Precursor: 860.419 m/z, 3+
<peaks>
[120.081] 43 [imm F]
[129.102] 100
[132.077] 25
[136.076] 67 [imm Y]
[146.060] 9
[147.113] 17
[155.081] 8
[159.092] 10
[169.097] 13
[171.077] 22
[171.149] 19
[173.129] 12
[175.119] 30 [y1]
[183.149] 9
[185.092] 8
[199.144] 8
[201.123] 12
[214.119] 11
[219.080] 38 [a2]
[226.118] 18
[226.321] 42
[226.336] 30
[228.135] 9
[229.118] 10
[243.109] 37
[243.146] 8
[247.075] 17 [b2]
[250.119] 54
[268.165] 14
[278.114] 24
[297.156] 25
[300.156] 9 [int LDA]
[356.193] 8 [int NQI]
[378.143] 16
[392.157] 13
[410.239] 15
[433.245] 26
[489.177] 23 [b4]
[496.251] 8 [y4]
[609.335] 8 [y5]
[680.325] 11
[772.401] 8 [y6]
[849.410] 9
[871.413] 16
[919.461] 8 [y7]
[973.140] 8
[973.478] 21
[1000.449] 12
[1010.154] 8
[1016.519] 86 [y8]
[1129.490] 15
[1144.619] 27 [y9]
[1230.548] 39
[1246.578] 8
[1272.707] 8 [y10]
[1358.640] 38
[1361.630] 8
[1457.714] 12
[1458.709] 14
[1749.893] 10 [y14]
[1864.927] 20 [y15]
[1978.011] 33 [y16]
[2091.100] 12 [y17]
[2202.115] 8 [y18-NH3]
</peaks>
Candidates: {"DMNQILDAYENKKPFYLYTGR": "90%"}
Mods: none
Chemical formula: C117H175N29O35S
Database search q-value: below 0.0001
Observed mass: 2578.235 Da
Order taken from the database: D1-M2, N3-Q4, A8-N11, Y18-G20
Likely also present: NYNQPSEVTDRYDLGQVVKTEEFC[+57.0215]EIFR [z=4] - b2 278.114, b3 392.157, y6 871.413, y7 1000.449, y8 1129.490, y9 1230.548, y10 1358.640, y11 1457.714

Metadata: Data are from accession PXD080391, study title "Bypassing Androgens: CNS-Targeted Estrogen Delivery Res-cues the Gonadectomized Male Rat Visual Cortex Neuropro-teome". The sample is from Rattus norvegicus. The study asks how androgen deprivation by orchiectomy changes the visual cortex proteome of male Brown Norway rats. It also tests whether brain-targeted estradiol delivery from DHED prodrug eye drops reverses these changes. The discovery comparison is intact (naive) versus orchiectomized rats, n=5 each; a second set compares orchiectomized rats given DHED or vehicle eye drops for 21 days. Sample details: strain: Brown Norway; material: visual cortex; treatment: orchiectomy. Digestion was done with trypsin. Data acquired on Orbitrap Exploris 480.